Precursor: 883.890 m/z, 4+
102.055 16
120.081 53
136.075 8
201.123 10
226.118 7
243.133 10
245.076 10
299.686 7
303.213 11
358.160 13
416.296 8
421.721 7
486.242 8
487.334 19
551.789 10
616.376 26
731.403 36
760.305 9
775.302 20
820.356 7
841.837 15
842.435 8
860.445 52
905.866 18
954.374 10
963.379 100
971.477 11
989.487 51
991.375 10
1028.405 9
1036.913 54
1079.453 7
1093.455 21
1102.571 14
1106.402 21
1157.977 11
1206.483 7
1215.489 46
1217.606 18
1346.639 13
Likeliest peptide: ERENMDTDDERQYQDFLEDLEEDEAIRK picked at isotope +1
Confidence: 90%
Calculated mass: 3530.5380 Da | Share of listed intensity explained: 96% | Taxon: Homo sapiens | Residues the ladder does not order: E1-D6, T7-D8, E10-Q12, R27-K28
Annotated peaks:
102.055: a1
120.081: imm(F)
136.075: imm(Y)
243.133: int LE
245.076: int DE
299.686: y5-18(2+)
303.213: y2
358.160: int LED
416.296: y3
421.721: y7-18(2+)
486.242: y8-18(2+)
487.334: y4
551.789: y9(2+)
616.376: y5
731.403: y6
760.305: b12(2+)
775.302: b6
841.837: b13(2+)
842.435: y7-18
860.445: y7
905.866: b14(2+)
954.374: b15-18(2+)
963.379: b15(2+)
971.477: y8-18
989.487: y8
991.375: b8
1028.405: b16-17(2+)
1036.913: b16(2+)
1093.455: b17(2+)
1102.571: y9
1106.402: b9
1157.977: b18(2+)
1206.483: b19-18(2+)
1215.489: b19(2+)
1217.606: y10
1346.639: y11

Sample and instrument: Sample: Homo sapiens. Conditions of this sample: strain: HEK293; material: cells; extract: total proteome; method: SILAC labelling; fraction: 05. Digestion enzyme: trypsin. Dissociation method: HCD.